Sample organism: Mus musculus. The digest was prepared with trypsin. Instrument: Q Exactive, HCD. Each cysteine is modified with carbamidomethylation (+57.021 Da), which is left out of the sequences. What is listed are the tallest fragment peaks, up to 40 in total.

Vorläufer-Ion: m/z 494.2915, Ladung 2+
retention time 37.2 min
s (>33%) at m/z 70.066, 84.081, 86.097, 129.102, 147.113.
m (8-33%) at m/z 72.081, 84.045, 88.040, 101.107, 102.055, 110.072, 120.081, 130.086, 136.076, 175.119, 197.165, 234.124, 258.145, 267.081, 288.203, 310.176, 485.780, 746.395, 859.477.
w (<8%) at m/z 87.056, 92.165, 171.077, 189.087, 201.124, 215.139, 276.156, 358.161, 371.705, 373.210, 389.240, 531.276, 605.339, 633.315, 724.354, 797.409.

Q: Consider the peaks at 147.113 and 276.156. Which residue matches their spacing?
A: A residue mass of 129.043, that of glutamate (E), matches the observed gap of 129.043.

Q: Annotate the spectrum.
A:
mz,ion
147.113,y1
276.156,y2
389.240,y3
633.315,y5
746.395,y6
859.477,y7
129.102,y1-H2O
130.086,y1-NH3
258.145,y2-H2O
101.107,a1
485.780,precursor-NH3++
358.161,internal LDE
84.045,immonium E-H2O
84.081,immonium K-NH3
86.097,immonium L/I
88.040,immonium D
102.055,immonium E

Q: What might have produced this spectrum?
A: KILDELEK 99%

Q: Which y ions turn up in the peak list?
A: y1, y2, y3, y5, y6 and y7.

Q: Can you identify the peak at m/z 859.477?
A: At m/z 859.477: y7, corresponding to the last 7 residues (ILDELEK), charge 1+.